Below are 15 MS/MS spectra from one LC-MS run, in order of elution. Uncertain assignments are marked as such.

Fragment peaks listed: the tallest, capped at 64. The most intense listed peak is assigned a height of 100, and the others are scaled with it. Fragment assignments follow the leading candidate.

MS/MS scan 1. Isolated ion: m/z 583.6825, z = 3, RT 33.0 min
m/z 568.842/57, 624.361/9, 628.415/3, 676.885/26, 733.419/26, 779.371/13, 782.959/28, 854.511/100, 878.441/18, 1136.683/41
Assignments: 628.415 y5 | 854.511 y7 +PE | 1136.683 y10 +PGK | 568.842 y10(2+) | 676.885 y12(2+) +SE | 733.419 y13(2+) +I | 782.959 y14(2+) +V | 624.361 y11-H2O(2+)
ID: AIVISEPGKPEVLQLR, probability 90%
Modified residues: none
Error: +3.5 ppm
Backbone bonds with an ion: 6 of 15

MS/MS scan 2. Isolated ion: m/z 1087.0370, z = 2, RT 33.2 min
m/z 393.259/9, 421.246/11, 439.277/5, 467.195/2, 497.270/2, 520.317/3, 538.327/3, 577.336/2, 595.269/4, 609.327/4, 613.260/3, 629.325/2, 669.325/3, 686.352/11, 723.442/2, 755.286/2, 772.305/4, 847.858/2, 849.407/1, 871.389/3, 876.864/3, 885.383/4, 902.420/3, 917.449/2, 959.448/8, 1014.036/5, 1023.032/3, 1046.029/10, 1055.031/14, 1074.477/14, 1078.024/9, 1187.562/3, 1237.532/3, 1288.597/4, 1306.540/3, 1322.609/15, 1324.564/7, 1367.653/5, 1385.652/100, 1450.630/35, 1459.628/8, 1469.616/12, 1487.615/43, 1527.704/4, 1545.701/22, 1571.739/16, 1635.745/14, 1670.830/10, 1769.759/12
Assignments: 609.327 y5 | 871.389 y7 +M(ox)D | 1450.630 y12 | 1635.745 y14 +GK | 917.449 y16(2+) +VV | 538.327 b5 | 723.442 b7 +GK | 1571.739 y14-CH4SO | 421.246 b4-H2O | 520.317 b5-H2O | 577.336 b6-H2O | 1055.031 precursor-CH4SO(2+) | 1078.024 precursor-H2O(2+)
ID: EPLVVGKPSTFM(ox)M(ox)DYLADK, probability 90%
Modified residues: oxidation on M12 and oxidation on M13
Error: +5.1 ppm
Backbone bonds with an ion: 5 of 18
Looks chimeric with: GTGTANQC(cam)PTIDGGSETFSFK, 2+, precursor 1087.99. Ions: 959.448 y9 | 1074.477 y10 | 1187.562 y11 | 1545.701 y14

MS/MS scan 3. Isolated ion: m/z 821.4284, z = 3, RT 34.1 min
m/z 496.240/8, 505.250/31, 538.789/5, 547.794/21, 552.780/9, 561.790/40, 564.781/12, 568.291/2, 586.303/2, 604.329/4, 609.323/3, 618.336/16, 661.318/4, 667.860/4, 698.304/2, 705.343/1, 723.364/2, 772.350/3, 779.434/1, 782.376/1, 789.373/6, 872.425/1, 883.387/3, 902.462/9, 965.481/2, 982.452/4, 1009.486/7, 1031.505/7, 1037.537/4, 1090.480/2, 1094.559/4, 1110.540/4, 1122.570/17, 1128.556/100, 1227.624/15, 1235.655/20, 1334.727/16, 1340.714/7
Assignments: 661.318 y6 | 789.373 y7 +Q | 902.462 y8 +I | 1031.505 y9 +E | 1128.556 y10 +P | 564.781 y10(2+) | 1227.624 y11 +V | 1340.714 y12 +I | 586.303 b5 | 723.364 b6 +H | 1009.486 b10 | 505.250 b10(2+) | 1122.570 b11 +L | 561.790 b11(2+) | 1235.655 b12 +I | 618.336 b12(2+) | 1334.727 b13 +V | 667.860 b13(2+) | 772.350 y7-NH3 | 1110.540 y10-H2O | 1037.537 y20-NH3(2+) | 568.291 b5-H2O | 705.343 b6-H2O | 496.240 b10-H2O(2+) | 552.780 b11-H2O(2+) | 609.323 b12-H2O(2+) | 698.304 int. PEIQDD
ID: HSFTIHTGAGLIVPEIQDDGQVK, probability 90%
Modified residues: none
Error: +1.3 ppm
Backbone bonds with an ion: 10 of 22

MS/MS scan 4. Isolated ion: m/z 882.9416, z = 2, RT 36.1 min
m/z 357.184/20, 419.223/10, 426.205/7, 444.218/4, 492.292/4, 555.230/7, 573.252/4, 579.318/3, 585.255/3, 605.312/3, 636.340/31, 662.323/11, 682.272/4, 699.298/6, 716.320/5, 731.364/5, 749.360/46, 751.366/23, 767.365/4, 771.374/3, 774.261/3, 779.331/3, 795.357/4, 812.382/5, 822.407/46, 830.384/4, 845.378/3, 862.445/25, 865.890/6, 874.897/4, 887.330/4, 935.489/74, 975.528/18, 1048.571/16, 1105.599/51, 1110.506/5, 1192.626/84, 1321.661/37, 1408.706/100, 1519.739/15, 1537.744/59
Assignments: 492.292 y4 | 579.318 y5 +S | 636.340 y6 +G | 751.366 y7 +D | 822.407 y8 +A | 935.489 y9 +L | 1048.571 y10 +I | 1105.599 y11 +G | 1192.626 y12 +S | 1321.661 y13 +E | 1408.706 y14 +S | 1537.744 y15 +E | 573.252 b5 | 830.384 b8 +SGI | 1519.739 y15-H2O | 426.205 b4-H2O | 699.298 b7-H2O | 812.382 b8-H2O
ID: NLESESGILADGSMTLK, probability 99%
Modified residues: none
Error: +4.3 ppm
Backbone bonds with an ion: 12 of 16

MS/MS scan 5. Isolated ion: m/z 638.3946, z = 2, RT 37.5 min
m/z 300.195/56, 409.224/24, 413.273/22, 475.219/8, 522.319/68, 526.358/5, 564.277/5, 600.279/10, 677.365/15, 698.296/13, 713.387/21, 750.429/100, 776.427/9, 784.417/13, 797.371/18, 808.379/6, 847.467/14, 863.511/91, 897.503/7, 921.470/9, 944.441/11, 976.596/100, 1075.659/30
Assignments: 409.224 y3 +PHR | 522.319 y4 +L | 750.429 y6 +LD | 863.511 y7 +I | 976.596 y8 +L | 1075.659 y9 +V | 300.195 b3 +SLV | 413.273 b4 +L | 526.358 b5 +I
ID: SLVLILDLPHR, probability 99%
Modified residues: none
Error: +2.8 ppm
Backbone bonds with an ion: 6 of 10

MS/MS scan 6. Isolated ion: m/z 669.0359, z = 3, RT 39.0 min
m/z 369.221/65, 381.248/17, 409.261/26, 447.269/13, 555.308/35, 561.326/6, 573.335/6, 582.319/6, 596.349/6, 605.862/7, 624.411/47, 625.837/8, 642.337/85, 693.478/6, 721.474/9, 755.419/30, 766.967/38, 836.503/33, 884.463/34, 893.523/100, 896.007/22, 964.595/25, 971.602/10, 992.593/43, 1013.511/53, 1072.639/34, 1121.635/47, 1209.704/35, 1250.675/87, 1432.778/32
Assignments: 369.221 y3 +PPR | 555.308 y4 +W | 642.337 y5 +S | 755.419 y6 +I | 884.463 y7 +E | 1013.511 y8 +E | 721.474 b7 | 836.503 b8 +D | 893.523 b9 +G | 447.269 b9(2+) | 992.593 b10 +V | 1121.635 b11 +E | 561.326 b11(2+) | 1250.675 b12 +E | 625.837 b12(2+) | 1432.778 b14-H2O | 693.478 a7 | 964.595 a10
ID: GILRPAIDGVEEISWPPR, probability 99%
Modified residues: none
Error: +3.3 ppm
Backbone bonds with an ion: 9 of 17

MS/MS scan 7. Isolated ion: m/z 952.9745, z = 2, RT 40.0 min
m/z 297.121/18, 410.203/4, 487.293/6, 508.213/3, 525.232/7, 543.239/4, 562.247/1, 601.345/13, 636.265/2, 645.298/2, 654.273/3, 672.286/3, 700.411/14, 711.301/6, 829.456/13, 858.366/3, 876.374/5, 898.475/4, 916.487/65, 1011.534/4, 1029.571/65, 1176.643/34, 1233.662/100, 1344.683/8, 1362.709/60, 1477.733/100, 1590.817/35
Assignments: 601.345 y5 | 700.411 y6 +V | 829.456 y7 +E | 916.487 y8 +S | 1029.571 y9 +L | 1176.643 y10 +F | 1233.662 y11 +G | 1362.709 y12 +E | 1477.733 y13 +D | 1590.817 y14 +L | 543.239 b5 | 672.286 b6 +E | 876.374 b8 +GF | 898.475 y8-H2O | 1344.683 y12-H2O | 297.121 b3-H2O | 410.203 b4-H2O | 525.232 b5-H2O | 654.273 b6-H2O | 711.301 b7-H2O | 858.366 b8-H2O
ID: EGQLDEGFLSEVNAQLR, probability 99%
Modified residues: none
Error: +3.6 ppm
Backbone bonds with an ion: 10 of 16

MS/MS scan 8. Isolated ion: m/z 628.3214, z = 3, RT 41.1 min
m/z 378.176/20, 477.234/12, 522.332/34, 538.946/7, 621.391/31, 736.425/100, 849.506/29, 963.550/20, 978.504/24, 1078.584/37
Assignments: 522.332 y4 | 621.391 y5 +V | 736.425 y6 +D | 849.506 y7 +L | 963.550 y8 +N | 1078.584 y9 +D | 477.234 int. DVYV
ID: GAFAESEIDNLDVYVLK, probability 90%
Modified residues: none
Error: +3.4 ppm
Backbone bonds with an ion: 6 of 16

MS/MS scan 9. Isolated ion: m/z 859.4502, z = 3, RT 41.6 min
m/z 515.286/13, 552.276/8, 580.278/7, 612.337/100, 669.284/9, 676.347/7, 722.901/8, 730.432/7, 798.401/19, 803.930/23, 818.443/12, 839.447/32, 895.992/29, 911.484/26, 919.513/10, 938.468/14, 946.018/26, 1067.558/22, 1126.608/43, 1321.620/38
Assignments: 515.286 y5 | 612.337 y6 +P | 798.401 y8 +GE | 911.484 y9 +L | 1126.608 y11 +SK | 803.930 y15(2+) | 839.447 y16(2+) +A | 895.992 y17(2+) +L | 669.284 b7-H2O
ID: GLGDTDQVLAYFAVSKLGEPPVDGK, probability 90%
Modified residues: none
Error: +4.6 ppm
Backbone bonds with an ion: 8 of 24

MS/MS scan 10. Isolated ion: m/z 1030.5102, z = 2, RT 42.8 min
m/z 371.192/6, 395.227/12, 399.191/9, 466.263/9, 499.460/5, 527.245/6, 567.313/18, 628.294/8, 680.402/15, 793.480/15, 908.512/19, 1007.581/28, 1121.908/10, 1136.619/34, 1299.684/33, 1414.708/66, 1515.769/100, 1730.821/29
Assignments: 395.227 y3 +FTK | 466.263 y4 +A | 567.313 y5 +T | 680.402 y6 +I | 793.480 y7 +L | 908.512 y8 +D | 1007.581 y9 +V | 1136.619 y10 +E | 1299.684 y11 +Y | 1414.708 y12 +D | 1515.769 y13 +T | 1730.821 y15 +SQ | 399.191 b4-H2O | 527.245 b5-H2O | 628.294 b6-H2O
ID: ETVSQTDYEVDLITAFTK, probability 99%
Modified residues: none
Error: +3.0 ppm
Backbone bonds with an ion: 12 of 17

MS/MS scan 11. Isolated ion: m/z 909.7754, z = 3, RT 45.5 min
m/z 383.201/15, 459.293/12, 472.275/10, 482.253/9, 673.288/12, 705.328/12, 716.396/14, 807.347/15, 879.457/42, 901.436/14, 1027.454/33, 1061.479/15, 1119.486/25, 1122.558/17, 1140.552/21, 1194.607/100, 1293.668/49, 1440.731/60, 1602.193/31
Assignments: 459.293 y5 | 716.396 y7 +QE | 879.457 y8 +Y | 1194.607 y11 +TDV | 1293.668 y12 +V | 1440.731 y13 +F | 1027.454 b10 | 1140.552 b11 +I | 482.253 b5-H2O | 705.328 int. PAEIM(ox)F
ID: ETLGVDDPAEIM(ox)FVTDVYQEAVAAK, probability 90%
Modified residues: oxidation on M12
Error: +1.7 ppm
Backbone bonds with an ion: 8 of 24

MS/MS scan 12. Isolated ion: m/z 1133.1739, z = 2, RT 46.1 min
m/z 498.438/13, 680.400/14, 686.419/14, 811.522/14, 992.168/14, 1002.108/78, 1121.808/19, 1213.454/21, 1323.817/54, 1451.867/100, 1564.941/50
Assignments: 811.522 y7 | 1323.817 y13 | 1451.867 y14 +Q | 1564.941 y15 +L | 1002.108 y19(2+) | 680.400 int. PLDLLQ
ID: YVPLDLLQGASVVVLANLKPR, probability 90%
Modified residues: none
Error: +3.4 ppm
Backbone bonds with an ion: 5 of 20

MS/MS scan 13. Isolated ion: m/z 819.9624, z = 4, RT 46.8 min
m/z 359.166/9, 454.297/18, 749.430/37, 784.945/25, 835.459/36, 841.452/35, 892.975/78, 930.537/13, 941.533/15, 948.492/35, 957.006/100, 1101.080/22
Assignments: 454.297 y4 | 749.430 y14(2+) | 784.945 y15(2+) +A | 835.459 y16(2+) +T | 892.975 y17(2+) +D | 957.006 y18(2+) +Q | 948.492 y18-NH3(2+)
ID: IDLNPIKGLLTSVQDTASSVARTISNQPPLK, probability 60%; none of these, probability 40%

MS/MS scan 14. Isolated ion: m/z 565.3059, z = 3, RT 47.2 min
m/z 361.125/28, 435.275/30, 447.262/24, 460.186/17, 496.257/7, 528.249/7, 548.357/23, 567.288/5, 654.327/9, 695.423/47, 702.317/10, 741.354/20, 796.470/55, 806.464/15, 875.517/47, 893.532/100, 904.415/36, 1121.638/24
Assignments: 435.275 y3 +FIR | 548.357 y4 +L | 695.423 y5 +F | 796.470 y6 +T | 893.532 y7 +P | 447.262 y7(2+) | 1121.638 y9 +EV | 460.186 b4 | 702.317 b6 +IE | 875.517 y7-H2O
ID: DMNVIEVPTFLFIR, probability 99%
Modified residues: none
Error: +2.9 ppm
Backbone bonds with an ion: 8 of 13

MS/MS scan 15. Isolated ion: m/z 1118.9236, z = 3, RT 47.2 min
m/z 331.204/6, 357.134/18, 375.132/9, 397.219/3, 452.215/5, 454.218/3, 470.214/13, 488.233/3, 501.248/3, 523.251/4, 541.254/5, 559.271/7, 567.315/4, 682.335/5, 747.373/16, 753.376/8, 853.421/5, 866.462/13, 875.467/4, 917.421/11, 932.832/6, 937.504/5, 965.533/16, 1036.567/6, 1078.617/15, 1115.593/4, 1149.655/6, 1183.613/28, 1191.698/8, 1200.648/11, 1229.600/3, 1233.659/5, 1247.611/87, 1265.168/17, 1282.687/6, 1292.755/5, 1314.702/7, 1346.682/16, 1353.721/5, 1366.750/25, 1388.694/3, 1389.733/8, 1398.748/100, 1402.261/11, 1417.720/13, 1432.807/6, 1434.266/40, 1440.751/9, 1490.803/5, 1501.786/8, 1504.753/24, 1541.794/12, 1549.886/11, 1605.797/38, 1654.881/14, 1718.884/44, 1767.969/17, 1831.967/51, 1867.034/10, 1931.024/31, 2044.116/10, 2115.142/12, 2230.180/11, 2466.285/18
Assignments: 747.373 y7 | 875.467 y8 +K | 1247.611 y11 +PQM(ox) | 1346.682 y12 +V | 1417.720 y13 +A | 1504.753 y14 +S | 1605.797 y15 +T | 1718.884 y16 +L | 1831.967 y17 +I | 1931.024 y18 +V | 2044.116 y19 +L | 2115.142 y20 +A | 2230.180 y21 +D | 1115.593 y21(2+) | 1200.648 y23(2+) +GI | 1265.168 y24(2+) +E | 1314.702 y25(2+) +V | 1398.748 y27(2+) +PA | 1434.266 y28(2+) +A | 1490.803 y29(2+) +I | 488.233 b5 | 559.271 b6 +A | 1183.613 y11-CH4SO | 1229.600 y11-H2O | 1282.687 y12-CH4SO | 1353.721 y13-CH4SO | 1440.751 y14-CH4SO | 1541.794 y15-CH4SO | 1654.881 y16-CH4SO | 1767.969 y17-CH4SO | 1867.034 y18-CH4SO | 1366.750 y27-CH4SO(2+) | 1389.733 y27-H2O(2+) | 1402.261 y28-CH4SO(2+) | 501.248 int. PQM(ox)K | 567.315 int. PAVEGI
ID: DTASIAPAVEGIDALVILTSAVPQM(ox)KPGFDPSK, probability 99%
Modified residues: oxidation on M25
Error: +1.8 ppm
Backbone bonds with an ion: 19 of 32

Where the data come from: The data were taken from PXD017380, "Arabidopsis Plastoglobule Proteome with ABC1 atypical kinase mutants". Origin (species): Arabidopsis thaliana. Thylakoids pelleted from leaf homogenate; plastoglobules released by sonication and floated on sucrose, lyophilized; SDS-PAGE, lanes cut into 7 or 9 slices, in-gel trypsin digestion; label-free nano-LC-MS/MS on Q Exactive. The proteins were cleaved with trypsin. The peptides were measured on Q Exactive.